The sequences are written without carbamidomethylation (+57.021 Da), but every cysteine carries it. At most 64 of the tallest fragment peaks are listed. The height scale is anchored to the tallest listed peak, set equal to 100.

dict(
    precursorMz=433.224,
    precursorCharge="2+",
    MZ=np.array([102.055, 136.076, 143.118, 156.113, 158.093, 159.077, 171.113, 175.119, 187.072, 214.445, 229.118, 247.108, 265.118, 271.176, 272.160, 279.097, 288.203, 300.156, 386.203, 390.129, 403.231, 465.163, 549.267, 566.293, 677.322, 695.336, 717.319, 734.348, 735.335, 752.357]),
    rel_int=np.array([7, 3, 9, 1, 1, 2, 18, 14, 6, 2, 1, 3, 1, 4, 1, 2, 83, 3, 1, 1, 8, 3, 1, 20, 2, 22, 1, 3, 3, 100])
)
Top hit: LGEYDIR
Est. probability: 99%
Alternatives: none in contention
Modified residues: none
Monoisotopic mass: 864.4341 Da
Cleavages seen: 6 of 6
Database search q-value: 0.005
Precursor neutral mass: 864.433 Da
Order not fixed by the main ion series: none
Fragment assignments: 102.055 = imm E, 136.076 = imm Y, 143.118 = a2, 158.093 = y1-NH3, 159.077 = internal GE-CO, 171.113 = b2, 175.119 = y1, 187.072 = internal GE, 229.118 = internal DI, 271.176 = y2-NH3, 272.160 = a3, 279.097 = internal YD, 288.203 = y2, 300.156 = b3, 386.203 = y3-NH3, 403.231 = y3, 465.163 = internal GEYD, 549.267 = y4-NH3, 566.293 = y4, 677.322 = y5-H2O, 695.336 = y5, 734.348 = y6-H2O, 735.335 = y6-NH3, 752.357 = y6

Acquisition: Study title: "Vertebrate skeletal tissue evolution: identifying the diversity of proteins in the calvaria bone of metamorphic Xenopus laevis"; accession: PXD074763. The analysed material came from Xenopus laevis. The study characterises the protein composition of calvaria (frontoparietal) bone from metamorphic Xenopus laevis tadpoles, to compare variation between sister proteins produced by gene duplication. Bone matrix proteins were extracted sequentially with guanidine (E1) and then EDTA (E2) and analysed by shotgun proteomics. The sample: material: calvaria bone (frontoparietal); time: stage NF60 (metamorphic tadpole). Digestion was done with trypsin. MS used: Q Exactive HF-X. Multiply charged fragments may be listed at their singly charged m/z, since the data were charge-deconvoluted.